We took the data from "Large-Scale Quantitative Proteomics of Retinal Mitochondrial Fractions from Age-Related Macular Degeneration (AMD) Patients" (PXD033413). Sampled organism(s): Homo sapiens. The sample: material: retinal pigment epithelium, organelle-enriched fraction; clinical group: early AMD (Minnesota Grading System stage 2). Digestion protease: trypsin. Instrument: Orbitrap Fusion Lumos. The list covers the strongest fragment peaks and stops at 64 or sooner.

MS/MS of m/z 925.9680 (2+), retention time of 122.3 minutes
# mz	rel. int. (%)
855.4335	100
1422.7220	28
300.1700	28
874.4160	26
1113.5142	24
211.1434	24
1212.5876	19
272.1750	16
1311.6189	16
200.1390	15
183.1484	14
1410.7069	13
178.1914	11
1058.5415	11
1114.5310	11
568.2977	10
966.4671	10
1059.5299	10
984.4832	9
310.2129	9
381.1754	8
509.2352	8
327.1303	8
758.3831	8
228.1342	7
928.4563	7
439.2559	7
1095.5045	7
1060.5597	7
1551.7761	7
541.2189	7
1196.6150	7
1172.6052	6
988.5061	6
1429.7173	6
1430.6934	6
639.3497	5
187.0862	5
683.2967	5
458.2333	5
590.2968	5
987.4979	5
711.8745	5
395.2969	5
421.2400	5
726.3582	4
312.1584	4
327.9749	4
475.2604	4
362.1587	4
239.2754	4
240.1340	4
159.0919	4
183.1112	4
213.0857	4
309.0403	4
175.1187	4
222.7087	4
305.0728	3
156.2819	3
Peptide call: no confident match
Neutral mass: 1849.921 Da